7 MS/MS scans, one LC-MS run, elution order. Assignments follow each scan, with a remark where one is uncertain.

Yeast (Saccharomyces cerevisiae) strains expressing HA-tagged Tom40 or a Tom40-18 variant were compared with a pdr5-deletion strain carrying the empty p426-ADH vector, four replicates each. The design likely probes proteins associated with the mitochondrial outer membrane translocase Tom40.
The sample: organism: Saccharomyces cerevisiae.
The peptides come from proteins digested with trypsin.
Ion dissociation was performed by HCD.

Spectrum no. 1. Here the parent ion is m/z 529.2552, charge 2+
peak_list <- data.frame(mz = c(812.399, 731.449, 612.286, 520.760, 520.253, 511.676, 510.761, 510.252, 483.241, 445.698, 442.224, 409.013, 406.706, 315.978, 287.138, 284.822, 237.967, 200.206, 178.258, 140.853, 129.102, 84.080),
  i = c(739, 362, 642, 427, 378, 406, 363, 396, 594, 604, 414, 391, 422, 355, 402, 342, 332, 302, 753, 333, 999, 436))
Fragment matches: [(483.24, "y4"), (612.29, "y5 +E"), (812.40, "y7 +SL"), (406.71, "y7^2"), (442.22, "y8^2 +A"), (520.25, "p-H2O^2"), (520.76, "p-H2O^2 M+1")]
Top candidate: SSASLEHGNR - 0.90
Precursor error: +1.0 ppm

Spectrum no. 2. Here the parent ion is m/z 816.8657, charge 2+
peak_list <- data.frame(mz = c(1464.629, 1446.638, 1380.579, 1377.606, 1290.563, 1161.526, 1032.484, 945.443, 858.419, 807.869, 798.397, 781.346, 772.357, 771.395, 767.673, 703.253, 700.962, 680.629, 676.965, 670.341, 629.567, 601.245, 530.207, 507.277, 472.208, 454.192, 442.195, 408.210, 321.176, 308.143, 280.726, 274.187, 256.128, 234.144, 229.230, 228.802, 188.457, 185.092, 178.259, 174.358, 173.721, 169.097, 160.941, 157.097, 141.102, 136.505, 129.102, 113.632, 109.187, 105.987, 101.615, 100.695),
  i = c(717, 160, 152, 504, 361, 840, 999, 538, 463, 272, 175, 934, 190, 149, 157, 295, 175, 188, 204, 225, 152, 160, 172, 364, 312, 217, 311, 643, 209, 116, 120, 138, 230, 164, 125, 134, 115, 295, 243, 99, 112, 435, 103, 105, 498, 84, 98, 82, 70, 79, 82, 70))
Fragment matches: [(234.14, "y2 +SK"), (321.18, "y3 +S"), (408.21, "y4 +S"), (507.28, "y5 +V"), (670.34, "y6 +Y"), (771.40, "y7 +T"), (858.42, "y8 +S"), (945.44, "y9 +S"), (1032.48, "y10 +S"), (1161.53, "y11 +E"), (1290.56, "y12 +E"), (1377.61, "y13 +S"), (1464.63, "y14 +S"), (781.35, "y15^2 +P"), (169.10, "b2 +AP"), (256.13, "b3 +S"), (472.21, "b5 +SE"), (601.25, "b6 +E"), (129.10, "y1-H2O"), (1446.64, "y14-H2O"), (454.19, "b5-H2O"), (141.10, "a2"), (807.87, "p-H2O^2"), (157.10, "int PS-CO"), (185.09, "int PS"), (530.21, "int PSSEE")]
Top candidate: APSSEESSSTYVSSSK - 0.99
Precursor error: +0.4 ppm

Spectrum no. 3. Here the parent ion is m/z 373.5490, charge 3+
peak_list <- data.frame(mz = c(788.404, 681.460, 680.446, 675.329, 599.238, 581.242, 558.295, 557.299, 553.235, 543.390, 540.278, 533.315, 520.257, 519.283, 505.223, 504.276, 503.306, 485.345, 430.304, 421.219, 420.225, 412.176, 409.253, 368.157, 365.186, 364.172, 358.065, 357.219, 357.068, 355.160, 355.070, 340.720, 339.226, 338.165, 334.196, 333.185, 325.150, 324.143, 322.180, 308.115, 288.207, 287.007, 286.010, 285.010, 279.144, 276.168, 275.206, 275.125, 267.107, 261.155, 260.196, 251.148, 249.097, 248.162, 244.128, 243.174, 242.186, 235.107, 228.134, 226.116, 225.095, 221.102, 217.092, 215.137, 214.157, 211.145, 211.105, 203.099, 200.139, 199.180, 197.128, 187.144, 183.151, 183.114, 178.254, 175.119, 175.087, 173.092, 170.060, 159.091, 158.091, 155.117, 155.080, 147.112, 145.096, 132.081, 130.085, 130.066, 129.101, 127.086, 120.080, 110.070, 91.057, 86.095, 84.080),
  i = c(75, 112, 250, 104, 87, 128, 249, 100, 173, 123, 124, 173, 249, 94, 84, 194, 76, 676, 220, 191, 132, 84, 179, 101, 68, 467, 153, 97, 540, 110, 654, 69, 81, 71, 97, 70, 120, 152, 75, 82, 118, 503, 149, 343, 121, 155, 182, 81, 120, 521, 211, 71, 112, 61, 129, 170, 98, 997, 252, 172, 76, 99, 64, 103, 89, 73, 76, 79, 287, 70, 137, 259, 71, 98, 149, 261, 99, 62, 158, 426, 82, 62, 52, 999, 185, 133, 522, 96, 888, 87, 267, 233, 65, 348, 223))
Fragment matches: [(147.11, "y1 +K"), (260.20, "y2 +L"), (187.14, "y3^2 +L"), (430.30, "y4 +G"), (543.39, "y5 +L"), (680.45, "y6 +H"), (340.72, "y6^2"), (409.25, "y7^2 +H"), (173.09, "b2 +AT"), (129.10, "y1-H2O"), (130.09, "y1-NH3"), (242.19, "y2-H2O"), (243.17, "y2-NH3"), (155.08, "b2-H2O"), (421.22, "b8-H2O^2"), (145.10, "a2"), (368.16, "int TEH"), (84.08, "imm. K-NH3"), (86.10, "imm. L/I"), (110.07, "imm. H")]
Top candidate: ATEHHLGLLK - 0.99
Precursor error: +0.7 ppm

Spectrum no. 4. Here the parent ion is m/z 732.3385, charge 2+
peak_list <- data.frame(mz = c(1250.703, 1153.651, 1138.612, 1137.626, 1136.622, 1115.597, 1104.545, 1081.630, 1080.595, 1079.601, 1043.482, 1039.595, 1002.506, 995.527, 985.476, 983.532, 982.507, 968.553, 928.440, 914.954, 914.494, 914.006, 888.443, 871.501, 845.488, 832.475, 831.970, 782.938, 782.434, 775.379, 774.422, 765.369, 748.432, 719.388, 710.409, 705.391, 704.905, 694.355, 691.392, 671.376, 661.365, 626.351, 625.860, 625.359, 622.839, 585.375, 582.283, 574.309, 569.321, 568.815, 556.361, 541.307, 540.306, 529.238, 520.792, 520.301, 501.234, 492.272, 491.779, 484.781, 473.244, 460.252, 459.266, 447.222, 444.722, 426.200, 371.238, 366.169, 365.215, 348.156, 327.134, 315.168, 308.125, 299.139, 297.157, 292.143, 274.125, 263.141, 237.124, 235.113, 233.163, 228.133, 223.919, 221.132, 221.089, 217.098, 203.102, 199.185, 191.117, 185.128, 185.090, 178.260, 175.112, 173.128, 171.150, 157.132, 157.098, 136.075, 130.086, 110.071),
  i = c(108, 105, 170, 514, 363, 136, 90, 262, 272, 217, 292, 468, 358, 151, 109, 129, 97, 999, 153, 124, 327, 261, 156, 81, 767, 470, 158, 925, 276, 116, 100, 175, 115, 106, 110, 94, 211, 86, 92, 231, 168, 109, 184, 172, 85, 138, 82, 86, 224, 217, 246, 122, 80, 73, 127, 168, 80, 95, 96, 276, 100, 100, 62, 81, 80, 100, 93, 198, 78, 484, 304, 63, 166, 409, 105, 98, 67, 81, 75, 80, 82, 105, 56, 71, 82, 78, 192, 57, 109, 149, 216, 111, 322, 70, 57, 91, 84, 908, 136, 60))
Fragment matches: [(365.22, "y3 +FAK"), (765.37, "y7"), (928.44, "y8 +Y"), (1043.48, "y9 +D"), (221.09, "b2 +YG"), (308.13, "b3 +S"), (130.09, "y1-NH3"), (136.08, "imm. Y")]
Top candidate: YGSLDYAEEAFAK - 0.90
Precursor error: +0.6 ppm

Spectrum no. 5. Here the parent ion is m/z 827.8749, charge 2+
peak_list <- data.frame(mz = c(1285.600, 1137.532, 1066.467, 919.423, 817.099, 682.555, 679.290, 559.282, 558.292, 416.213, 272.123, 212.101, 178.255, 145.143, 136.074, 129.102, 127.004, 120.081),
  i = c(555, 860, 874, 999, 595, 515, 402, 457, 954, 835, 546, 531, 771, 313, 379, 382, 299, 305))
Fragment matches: [(416.21, "y4"), (919.42, "y9"), (1066.47, "y10 +F"), (1137.53, "y11 +A"), (272.12, "b3 +EAA"), (129.10, "y1-H2O"), (120.08, "imm. F")]
Top candidate: EAAVM(ox)AFGSIMDGPDK - 0.90
Precursor error: -1.6 ppm

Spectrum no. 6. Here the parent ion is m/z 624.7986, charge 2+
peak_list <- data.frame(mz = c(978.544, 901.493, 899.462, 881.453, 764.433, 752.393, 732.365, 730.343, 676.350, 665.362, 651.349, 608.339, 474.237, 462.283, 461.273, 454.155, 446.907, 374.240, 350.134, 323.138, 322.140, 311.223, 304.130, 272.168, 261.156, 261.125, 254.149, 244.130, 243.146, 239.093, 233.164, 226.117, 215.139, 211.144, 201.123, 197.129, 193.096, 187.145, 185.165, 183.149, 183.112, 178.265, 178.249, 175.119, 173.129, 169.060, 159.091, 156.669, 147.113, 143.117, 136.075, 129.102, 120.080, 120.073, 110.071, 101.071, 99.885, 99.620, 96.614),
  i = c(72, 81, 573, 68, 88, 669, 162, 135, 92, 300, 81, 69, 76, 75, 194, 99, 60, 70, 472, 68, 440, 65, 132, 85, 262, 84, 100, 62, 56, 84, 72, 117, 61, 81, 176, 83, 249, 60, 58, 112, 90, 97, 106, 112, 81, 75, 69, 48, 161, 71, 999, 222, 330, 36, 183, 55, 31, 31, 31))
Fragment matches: [(147.11, "y1 +K"), (261.16, "y2 +N"), (374.24, "y3 +L"), (461.27, "y4 +S"), (608.34, "y5 +F"), (665.36, "y6 +G"), (752.39, "y7 +S"), (899.46, "y8 +F"), (350.13, "b3 +(ac)-SGY"), (129.10, "y1-H2O"), (243.15, "y2-H2O"), (244.13, "y2-NH3"), (881.45, "y8-H2O"), (169.06, "b2-H2O"), (322.14, "a3"), (173.13, "int SL-CO"), (183.11, "int SL-H2O"), (201.12, "int SL"), (120.08, "imm. F"), (136.08, "imm. Y")]
Top candidate: (ac)-SGYFSGFSLNK - 0.99
Precursor error: +0.3 ppm

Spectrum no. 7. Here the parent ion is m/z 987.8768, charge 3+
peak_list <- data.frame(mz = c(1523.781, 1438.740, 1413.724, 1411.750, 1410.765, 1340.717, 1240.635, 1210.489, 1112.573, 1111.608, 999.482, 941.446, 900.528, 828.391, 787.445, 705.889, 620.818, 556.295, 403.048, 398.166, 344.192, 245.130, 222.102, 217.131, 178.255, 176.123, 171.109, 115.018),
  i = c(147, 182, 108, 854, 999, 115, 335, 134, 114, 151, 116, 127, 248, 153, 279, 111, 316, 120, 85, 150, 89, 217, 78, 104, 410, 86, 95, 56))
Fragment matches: [(787.45, "y7"), (900.53, "y8 +I"), (1410.77, "y13"), (705.89, "y13^2"), (828.39, "b8"), (1111.61, "b11 +LGL"), (556.30, "b11^2"), (1240.64, "b12 +E"), (620.82, "b12^2"), (398.17, "int PNGE")]
Top candidate: YGSLHGNVLGLEVVLPNGEIISNINALR - 0.60; anything else - 0.40